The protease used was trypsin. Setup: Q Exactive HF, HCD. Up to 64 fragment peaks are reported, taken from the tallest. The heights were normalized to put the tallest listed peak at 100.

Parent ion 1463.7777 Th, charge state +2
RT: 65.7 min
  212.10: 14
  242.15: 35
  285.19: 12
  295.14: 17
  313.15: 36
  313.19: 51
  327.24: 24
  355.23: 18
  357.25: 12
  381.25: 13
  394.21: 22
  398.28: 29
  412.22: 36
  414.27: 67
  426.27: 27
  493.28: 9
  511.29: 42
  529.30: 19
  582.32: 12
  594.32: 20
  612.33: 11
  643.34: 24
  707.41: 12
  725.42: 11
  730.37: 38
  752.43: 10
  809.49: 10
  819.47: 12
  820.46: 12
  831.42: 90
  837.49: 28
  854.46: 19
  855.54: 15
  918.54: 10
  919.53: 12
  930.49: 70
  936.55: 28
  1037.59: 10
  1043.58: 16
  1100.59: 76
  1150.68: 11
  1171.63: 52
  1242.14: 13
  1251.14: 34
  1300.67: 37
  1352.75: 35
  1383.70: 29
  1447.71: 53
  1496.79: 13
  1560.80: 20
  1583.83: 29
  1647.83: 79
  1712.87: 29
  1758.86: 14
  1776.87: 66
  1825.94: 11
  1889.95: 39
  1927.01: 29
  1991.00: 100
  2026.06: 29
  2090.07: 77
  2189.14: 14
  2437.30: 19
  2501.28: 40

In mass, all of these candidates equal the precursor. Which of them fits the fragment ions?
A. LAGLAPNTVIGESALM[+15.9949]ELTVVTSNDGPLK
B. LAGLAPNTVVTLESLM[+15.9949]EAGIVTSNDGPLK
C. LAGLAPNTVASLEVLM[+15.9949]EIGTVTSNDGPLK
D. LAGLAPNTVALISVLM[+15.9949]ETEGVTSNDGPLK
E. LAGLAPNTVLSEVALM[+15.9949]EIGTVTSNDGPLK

Answer: B
b and y ions matched to peaks: 15 for A, 28 for B, 15 for C, 15 for D and 17 for E.

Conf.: 99%
Fragment annotation:
212.10  internal PN
242.15  b(3)
295.14  internal PNT-18
313.15  internal PNT
313.19  internal AGLA
327.24  a(4)
355.23  b(4)
357.25  y(3)
398.28  a(5)
412.22  internal PNTV
414.27  y(4)
426.27  b(5)
511.29  y(5)-18
529.30  y(5)
612.33  internal PNTVVT
643.34  y(6)
730.37  y(7)
809.49  a(9)
819.47  b(9)-18
820.46  b(9)-17
831.42  y(8)
837.49  b(9)
918.54  b(10)-18
919.53  b(10)-17
930.49  y(9)
936.55  b(10)
1037.59  b(11)
1043.58  y(10)
1100.59  y(11)
1150.68  b(12)
1171.63  y(12)
1242.14  y(24)-18(2+)
1251.14  y(24)(2+)
1300.67  y(13)
1383.70  y(14)-64
1447.71  y(14)
1496.79  y(15)-64
1560.80  y(15)
1583.83  y(16)-64
1647.83  y(16)
1712.87  y(17)-64
1758.86  y(17)-18
1776.87  y(17)
1825.94  y(18)-64
1889.95  y(18)
1927.01  y(19)-64
1991.00  y(19)
2026.06  y(20)-64
2090.07  y(20)
2189.14  y(21)
2437.30  y(24)-64
2501.28  y(24)